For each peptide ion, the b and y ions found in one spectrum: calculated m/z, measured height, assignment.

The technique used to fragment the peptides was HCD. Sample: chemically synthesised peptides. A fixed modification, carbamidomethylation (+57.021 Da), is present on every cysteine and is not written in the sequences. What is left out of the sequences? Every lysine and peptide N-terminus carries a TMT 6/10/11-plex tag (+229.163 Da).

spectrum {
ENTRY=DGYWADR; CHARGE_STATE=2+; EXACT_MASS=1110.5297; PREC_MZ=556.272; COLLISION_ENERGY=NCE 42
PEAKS
175.119 = 100 (y1),
290.146 = 5 (y2),
345.197 = 19 (b1),
361.183 = 6 (y3),
402.219 = 32 (b2),
547.262 = 6 (y4),
565.282 = 42 (b3),
710.326 = 3 (y5),
751.361 = 8 (b4),
767.347 = 23 (y6),
822.398 = 2 (b5),
937.425 = 3 (b6)
}

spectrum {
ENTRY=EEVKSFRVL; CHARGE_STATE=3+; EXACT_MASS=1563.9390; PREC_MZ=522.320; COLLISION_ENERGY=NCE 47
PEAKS
132.102 = 16 (y1),
231.170 = 24 (y2),
359.213 = 57 (b1),
387.271 = 13 (y3),
472.794 = 75 (b4^2+),
488.255 = 100 (b2),
516.310 = 69 (b5^2+),
534.340 = 14 (y4),
587.324 = 38 (b3),
589.845 = 30 (b6^2+),
603.874 = 14 (y8^2+),
621.372 = 20 (y5)
}

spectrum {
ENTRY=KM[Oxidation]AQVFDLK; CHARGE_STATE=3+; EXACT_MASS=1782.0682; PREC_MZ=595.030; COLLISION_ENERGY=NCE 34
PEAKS
294.218 = 20 (b1^2+),
367.735 = 15 (b2^2+),
376.231 = 2 (y4^2+),
376.276 = 47 (y1),
403.254 = 18 (b3^2+),
467.283 = 76 (b4^2+),
489.360 = 100 (y2),
516.817 = 48 (b5^2+),
590.352 = 29 (b6^2+),
604.387 = 31 (y3),
647.865 = 31 (b7^2+),
704.407 = 3 (b8^2+),
751.455 = 32 (y4),
850.524 = 13 (y5),
933.559 = 1 (b4),
978.582 = 4 (y6),
1032.628 = 1 (b5),
1049.619 = 3 (y7)
}